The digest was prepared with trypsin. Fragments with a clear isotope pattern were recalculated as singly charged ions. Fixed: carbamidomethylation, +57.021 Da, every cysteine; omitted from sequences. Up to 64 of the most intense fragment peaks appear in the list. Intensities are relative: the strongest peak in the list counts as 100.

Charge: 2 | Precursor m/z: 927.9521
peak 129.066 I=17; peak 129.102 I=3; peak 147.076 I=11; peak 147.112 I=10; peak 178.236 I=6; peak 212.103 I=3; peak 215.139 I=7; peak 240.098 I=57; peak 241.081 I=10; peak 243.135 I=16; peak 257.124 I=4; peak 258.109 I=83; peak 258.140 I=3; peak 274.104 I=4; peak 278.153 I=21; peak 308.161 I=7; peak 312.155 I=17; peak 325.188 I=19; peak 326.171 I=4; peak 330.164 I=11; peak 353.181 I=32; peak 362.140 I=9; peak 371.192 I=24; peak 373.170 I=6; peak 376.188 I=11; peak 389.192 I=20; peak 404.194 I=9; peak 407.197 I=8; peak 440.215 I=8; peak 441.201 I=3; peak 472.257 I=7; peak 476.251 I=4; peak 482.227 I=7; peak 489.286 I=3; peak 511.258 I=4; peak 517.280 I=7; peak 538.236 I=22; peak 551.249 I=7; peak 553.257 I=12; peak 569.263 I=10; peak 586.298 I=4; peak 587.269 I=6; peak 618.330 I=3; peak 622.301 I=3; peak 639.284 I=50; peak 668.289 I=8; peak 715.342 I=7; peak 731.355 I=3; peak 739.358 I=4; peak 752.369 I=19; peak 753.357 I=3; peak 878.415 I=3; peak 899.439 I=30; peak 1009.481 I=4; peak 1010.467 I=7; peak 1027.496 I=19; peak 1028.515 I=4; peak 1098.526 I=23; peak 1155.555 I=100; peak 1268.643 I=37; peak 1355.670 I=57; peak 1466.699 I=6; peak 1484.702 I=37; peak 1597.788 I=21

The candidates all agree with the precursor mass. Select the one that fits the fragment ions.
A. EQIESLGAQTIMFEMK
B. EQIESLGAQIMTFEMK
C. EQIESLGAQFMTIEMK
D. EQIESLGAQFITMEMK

The peptide is EQIESLGAQFITMEMK (D). Matching b and y ions: 14 for A, 14 for B, 15 for C and 17 for D.

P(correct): 0.99
Identified fragments: 1155.555 [y10]; 258.109 [b2]; 240.098 [b2-H2O]; 1355.670 [y12]; 639.284 [y5]; 1484.702 [y13]; 1268.643 [y11]; 353.181 [b3-H2O]; 899.439 [y7]; 371.192 [b3]; 1098.526 [y9]; 538.236 [y4]; 1597.788 [y14]; 278.153 [y2]; 752.369 [y6]; 1027.496 [y8]; 129.066 [internal GA]; 312.155 [internal IES-H2O]; 243.135 [internal IE]; 330.164 [internal IES]; 569.263 [b5-H2O]; 241.081 [b2-NH3]; 147.112 [y1]; 404.194 [internal GAQF]; 362.140 [internal TME]; 407.197 [y3]; 215.139 [internal IT]; 1010.467 [y8-NH3]; 482.227 [b4-H2O]; 587.269 [b5]; 1466.699 [y13-H2O]; 739.358 [b7-H2O]; 1009.481 [y8-H2O]; 257.124 [internal GAQ]; 129.102 [y1-H2O]